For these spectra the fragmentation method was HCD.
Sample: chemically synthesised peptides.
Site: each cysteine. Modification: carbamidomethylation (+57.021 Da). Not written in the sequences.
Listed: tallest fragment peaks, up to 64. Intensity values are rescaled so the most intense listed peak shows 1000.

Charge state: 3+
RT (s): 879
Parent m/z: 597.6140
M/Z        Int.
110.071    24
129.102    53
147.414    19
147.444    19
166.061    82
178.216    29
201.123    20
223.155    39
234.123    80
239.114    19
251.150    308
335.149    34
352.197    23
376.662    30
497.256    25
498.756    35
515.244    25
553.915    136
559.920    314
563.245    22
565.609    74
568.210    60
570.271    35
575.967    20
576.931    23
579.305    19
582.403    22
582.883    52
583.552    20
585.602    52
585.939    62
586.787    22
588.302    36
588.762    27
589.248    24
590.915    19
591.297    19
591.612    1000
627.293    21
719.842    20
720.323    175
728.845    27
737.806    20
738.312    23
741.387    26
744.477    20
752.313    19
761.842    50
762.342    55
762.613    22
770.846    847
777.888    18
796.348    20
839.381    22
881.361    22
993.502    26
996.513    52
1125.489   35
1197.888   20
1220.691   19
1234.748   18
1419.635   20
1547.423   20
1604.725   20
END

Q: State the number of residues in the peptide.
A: Residue count: 14.

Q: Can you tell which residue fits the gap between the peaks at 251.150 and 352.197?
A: The interval measures 101.047 and matches threonine (T), residue mass 101.048.

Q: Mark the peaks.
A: 110.071 is Imm-H, 223.155 is a_2, 239.114 is internal-HT, 251.150 is b_2, 335.149 is y_2, 352.197 is b_3, 376.662 is y_5^2, 559.920 is y_13^3, 563.245 is y_8^2, 591.612 is precursor-H2O^3, 627.293 is y_9^2, 719.842 is b_12-H2O^2, 720.323 is y_11^2, 728.845 is b_12^2, 752.313 is y_5, 761.842 is y_12-H2O^2, 762.342 is y_12-NH3^2, 770.846 is y_12^2, 839.381 is y_13^2, 881.361 is y_6, 1125.489 is y_8

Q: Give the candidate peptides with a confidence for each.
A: IHTGEKPFECKECR, 99%